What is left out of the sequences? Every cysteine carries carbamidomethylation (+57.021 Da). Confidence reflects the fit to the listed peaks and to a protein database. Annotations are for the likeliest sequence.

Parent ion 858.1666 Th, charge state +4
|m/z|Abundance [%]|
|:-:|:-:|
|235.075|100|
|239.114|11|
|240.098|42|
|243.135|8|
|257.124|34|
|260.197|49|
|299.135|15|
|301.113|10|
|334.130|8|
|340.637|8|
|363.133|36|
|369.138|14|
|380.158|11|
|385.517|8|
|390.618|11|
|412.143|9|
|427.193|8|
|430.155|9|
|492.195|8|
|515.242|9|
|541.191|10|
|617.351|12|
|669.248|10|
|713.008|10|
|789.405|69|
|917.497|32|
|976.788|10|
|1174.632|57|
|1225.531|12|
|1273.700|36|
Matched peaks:
ion	m/z
b2	235.075
int. TH	239.114
int. EL	243.135
int. QQ	257.124
y2	260.197
b3-CH4SO	299.135
int. AND	301.113
b3	363.133
b4-CH4SO	427.193
int. EAND	430.155
y5	617.351
y7	789.405
y8	917.497
y11	1174.632
y12	1273.700
Candidate: SM(+15.99)QQEANDIQTNTHDINSIVGSIKGDVEELK (90%)
Modified residues: oxidation on M2
Theoretical neutral mass: 3428.6366 Da
Mass error: +0.2 ppm
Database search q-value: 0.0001
Measured neutral mass: 3428.637 Da

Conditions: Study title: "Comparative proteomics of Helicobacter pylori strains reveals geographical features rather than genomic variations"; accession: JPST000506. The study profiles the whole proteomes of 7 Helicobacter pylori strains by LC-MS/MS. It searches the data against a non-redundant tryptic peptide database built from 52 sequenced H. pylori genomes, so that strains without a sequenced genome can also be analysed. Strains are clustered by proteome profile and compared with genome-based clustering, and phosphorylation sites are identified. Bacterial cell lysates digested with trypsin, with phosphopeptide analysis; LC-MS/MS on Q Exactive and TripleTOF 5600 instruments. The sample: organism: Helicobacter pylori. Protease used: trypsin.